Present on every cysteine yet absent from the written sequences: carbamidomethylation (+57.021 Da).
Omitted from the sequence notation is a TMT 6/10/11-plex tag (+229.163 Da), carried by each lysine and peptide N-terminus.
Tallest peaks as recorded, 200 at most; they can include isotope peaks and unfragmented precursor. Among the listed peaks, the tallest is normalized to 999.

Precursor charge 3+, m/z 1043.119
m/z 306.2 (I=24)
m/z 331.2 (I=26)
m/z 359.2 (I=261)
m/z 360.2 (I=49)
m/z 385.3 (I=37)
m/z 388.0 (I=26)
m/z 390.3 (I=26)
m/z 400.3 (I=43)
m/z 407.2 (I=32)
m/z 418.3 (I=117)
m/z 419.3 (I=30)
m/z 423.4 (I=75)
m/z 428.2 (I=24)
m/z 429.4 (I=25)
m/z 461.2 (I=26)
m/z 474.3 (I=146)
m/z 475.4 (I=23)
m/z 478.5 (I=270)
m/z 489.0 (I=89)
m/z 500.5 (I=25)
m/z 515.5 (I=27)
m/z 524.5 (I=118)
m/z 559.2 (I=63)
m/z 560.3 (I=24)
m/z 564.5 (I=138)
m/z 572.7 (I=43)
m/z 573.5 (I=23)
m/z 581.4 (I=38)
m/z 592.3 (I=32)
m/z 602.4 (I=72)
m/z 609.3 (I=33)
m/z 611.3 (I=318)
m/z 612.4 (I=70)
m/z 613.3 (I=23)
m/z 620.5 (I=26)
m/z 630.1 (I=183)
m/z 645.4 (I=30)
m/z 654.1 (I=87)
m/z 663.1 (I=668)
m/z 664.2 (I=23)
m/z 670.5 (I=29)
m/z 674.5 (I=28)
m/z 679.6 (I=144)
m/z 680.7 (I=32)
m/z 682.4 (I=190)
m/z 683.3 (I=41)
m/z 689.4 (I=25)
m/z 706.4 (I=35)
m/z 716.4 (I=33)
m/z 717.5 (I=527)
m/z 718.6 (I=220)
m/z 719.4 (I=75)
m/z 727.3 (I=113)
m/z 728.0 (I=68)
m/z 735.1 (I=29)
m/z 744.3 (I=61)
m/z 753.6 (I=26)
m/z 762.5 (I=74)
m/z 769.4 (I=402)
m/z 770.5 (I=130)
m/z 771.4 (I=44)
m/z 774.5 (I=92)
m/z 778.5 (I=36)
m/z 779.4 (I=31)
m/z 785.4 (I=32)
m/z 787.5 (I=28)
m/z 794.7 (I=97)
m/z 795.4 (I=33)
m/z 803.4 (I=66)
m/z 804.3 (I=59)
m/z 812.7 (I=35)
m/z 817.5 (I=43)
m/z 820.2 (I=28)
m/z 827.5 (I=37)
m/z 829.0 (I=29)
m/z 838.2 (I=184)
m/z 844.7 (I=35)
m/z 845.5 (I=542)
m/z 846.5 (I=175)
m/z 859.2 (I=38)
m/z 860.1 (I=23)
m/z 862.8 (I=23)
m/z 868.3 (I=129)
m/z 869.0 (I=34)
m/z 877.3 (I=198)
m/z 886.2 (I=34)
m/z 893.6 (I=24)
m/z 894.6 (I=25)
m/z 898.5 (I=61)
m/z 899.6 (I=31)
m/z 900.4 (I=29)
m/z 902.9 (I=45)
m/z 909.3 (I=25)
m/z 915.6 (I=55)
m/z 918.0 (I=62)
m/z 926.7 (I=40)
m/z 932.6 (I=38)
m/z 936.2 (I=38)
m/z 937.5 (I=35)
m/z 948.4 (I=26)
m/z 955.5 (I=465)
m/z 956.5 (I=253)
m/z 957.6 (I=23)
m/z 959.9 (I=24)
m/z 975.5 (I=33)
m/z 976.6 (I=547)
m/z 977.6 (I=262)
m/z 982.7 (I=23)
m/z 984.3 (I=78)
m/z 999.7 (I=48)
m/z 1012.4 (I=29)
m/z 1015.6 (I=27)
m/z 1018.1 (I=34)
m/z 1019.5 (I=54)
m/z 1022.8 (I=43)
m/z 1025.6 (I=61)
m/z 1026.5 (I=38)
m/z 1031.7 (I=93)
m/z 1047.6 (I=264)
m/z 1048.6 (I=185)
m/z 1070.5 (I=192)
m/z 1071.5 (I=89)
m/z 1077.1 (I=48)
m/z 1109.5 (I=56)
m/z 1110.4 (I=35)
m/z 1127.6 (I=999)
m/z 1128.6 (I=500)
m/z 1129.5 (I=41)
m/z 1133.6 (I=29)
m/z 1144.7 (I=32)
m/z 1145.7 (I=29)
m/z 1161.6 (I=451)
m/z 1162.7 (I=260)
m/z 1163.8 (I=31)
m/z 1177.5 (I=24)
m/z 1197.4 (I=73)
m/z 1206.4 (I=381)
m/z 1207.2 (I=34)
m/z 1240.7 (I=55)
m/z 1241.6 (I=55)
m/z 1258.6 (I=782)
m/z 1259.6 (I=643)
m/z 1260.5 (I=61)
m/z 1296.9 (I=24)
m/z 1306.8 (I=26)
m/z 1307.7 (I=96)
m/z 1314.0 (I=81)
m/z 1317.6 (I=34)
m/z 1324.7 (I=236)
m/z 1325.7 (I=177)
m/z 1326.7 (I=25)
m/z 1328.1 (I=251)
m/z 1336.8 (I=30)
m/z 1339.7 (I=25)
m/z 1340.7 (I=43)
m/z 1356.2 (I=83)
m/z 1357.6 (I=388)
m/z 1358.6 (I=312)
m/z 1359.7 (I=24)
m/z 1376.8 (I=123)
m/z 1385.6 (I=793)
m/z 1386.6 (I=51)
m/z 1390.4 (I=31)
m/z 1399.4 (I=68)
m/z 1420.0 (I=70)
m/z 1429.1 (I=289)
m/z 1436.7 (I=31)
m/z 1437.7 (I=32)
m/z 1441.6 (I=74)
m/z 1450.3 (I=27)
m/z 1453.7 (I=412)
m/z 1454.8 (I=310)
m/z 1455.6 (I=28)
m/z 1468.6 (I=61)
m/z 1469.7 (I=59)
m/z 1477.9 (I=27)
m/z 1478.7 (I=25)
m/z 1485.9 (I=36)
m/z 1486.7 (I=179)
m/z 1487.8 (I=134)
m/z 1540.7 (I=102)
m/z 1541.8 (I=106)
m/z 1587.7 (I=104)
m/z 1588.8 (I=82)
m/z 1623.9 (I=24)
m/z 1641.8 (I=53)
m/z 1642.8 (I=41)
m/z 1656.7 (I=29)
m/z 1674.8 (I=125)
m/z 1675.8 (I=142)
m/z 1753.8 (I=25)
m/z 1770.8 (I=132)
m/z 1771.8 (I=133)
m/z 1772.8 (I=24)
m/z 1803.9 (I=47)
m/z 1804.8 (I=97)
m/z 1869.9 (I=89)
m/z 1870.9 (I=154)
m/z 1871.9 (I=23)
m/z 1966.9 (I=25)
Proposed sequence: TSPSDGAMANYESTEVMGDGESAHDSPR [0.99]
Elemental formula: C123[13C]4H196N35[15N]O52S2; Monoisotopic mass: 3126.3345 Da; Backbone bonds with an ion: 25 of 27; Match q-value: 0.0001; Order not fixed by the main ion series: S26-R28
Fragment matches: [(331.2, "b1"), (359.2, "y3"), (360.2, "y3 M+1"), (400.3, "b2-H2O"), (418.3, "b2"), (419.3, "b2 M+1"), (474.3, "y4"), (475.4, "y4 M+1"), (478.5, "y9 2+"), (489.0, "b8 2+"), (515.5, "b3"), (564.5, "y11 2+"), (602.4, "b4"), (611.3, "y5"), (612.4, "y5 M+1"), (630.1, "y12 2+"), (663.1, "b11 2+"), (679.6, "y13 2+"), (682.4, "y6"), (683.3, "y6 M+1"), (717.5, "b5"), (718.6, "b5 M+1"), (769.4, "y7"), (770.5, "y7 M+1"), (774.5, "b6"), (794.7, "y15 2+"), (827.5, "b7-H2O"), (838.2, "y16 2+"), (845.5, "b7"), (846.5, "b7 M+1"), (877.3, "b15-H2O 2+"), (898.5, "y8"), (899.6, "y8 M+1"), (937.5, "y9-H2O"), (955.5, "y9"), (956.5, "y9 M+1"), (976.6, "b8"), (977.6, "b8 M+1"), (1047.6, "b9"), (1048.6, "b9 M+1"), (1070.5, "y10"), (1071.5, "y10 M+1"), (1109.5, "y11-H2O"), (1110.4, "y11-H2O M+1"), (1127.6, "y11"), (1128.6, "y11 M+1"), (1161.6, "b10"), (1162.7, "b10 M+1"), (1206.4, "y23 2+"), (1241.6, "y12-NH3"), (1258.6, "y12"), (1259.6, "y12 M+1"), (1324.7, "b11"), (1325.7, "b11 M+1"), (1328.1, "b24 2+"), (1339.7, "y13-H2O"), (1340.7, "y13-NH3"), (1357.6, "y13"), (1358.6, "y13 M+1"), (1436.7, "b12-NH3"), (1437.7, "b12-NH3 M+1"), (1453.7, "b12"), (1454.8, "b12 M+1"), (1486.7, "y14"), (1487.8, "y14 M+1"), (1540.7, "b13"), (1541.8, "b13 M+1"), (1587.7, "y15"), (1588.8, "y15 M+1"), (1641.8, "b14"), (1642.8, "b14 M+1"), (1674.8, "y16"), (1675.8, "y16 M+1"), (1770.8, "b15"), (1771.8, "b15 M+1"), (1803.9, "y17"), (1869.9, "b16"), (1966.9, "y18")]

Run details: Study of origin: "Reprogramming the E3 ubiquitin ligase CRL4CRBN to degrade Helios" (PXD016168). Sample source (organism): Homo sapiens. Sample details: run type: fraction series; strain: Jurkat; material: cells; health: T-cell acute lymphoblastic leukemia cell line; time: 4 hours; tmt channels: vehicle (DMSO) x3, ALV1 1 µM, ALV2 1 µM; fraction: 11. Protein digestion was performed with trypsin. Instrument: Orbitrap Fusion Lumos; fragmentation: CID. Low-resolution MS/MS; allow 0.5 m/z on fragment masses.